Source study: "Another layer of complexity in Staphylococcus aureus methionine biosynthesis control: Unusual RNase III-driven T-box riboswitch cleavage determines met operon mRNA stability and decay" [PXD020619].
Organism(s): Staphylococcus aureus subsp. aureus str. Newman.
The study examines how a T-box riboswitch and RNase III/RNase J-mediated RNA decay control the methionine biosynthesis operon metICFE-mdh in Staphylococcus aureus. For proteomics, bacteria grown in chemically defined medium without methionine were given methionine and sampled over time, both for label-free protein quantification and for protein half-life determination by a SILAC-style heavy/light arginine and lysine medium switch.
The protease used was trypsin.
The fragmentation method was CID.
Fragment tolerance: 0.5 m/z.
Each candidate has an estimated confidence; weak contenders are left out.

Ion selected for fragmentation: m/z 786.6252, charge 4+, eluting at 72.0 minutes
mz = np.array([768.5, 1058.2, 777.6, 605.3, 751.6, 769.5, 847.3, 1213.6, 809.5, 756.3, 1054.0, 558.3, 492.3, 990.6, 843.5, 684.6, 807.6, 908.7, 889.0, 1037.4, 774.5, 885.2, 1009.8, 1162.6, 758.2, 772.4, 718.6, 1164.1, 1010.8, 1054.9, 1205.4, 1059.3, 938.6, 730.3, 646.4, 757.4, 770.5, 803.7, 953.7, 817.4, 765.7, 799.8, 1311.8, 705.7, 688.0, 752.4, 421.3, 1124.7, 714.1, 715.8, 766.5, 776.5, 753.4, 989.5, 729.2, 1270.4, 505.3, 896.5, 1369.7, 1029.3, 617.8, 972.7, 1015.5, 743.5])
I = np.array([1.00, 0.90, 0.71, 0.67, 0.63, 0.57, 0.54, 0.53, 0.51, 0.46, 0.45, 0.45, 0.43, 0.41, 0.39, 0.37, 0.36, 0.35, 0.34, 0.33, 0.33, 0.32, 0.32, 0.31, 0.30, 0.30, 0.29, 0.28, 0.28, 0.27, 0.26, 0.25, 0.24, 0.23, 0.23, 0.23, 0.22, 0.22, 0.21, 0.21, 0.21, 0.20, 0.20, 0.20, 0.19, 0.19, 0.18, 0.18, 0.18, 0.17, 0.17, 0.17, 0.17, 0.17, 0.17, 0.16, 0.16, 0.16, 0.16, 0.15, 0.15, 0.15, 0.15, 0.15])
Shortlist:
1. VSNSNHGQNVSNEYVNKENPDVILAMDR - 99%
Formula: C130H207N41O48S | Calculated mass: 3142.4738 Da | Mass error: -0.7 ppm | Source protein: Ferrichrome ABC transporter lipoprotein (NWMN_0705, A0A0H3KF36) | Position in protein: 255-282 | Species: Staphylococcus aureus | Precursor neutral mass: 3142.472 Da | Order not shown by the fragments: V1-V10, S11-N12, V15-N19, P20-D21, M26-D27
What each peak is: 421.3 = y3 | 492.3 = y4 | 605.3 = y5 | 718.6 = y6 | 817.4 = y7 | 1029.3 = y9 | 807.6 = y14++ | 889.0 = y15++ | 953.7 = y16++ | 1054.0 = y18++ | 1037.4 = b10 | 684.6 = b13++ | 1058.2 = b19++ | 1164.1 = b21++ | 776.5 = b21+++ | 1213.6 = b22++ | 809.5 = b22+++ | 1270.4 = b23++ | 847.3 = b23+++ | 908.7 = b25+++ | 990.6 = b27+++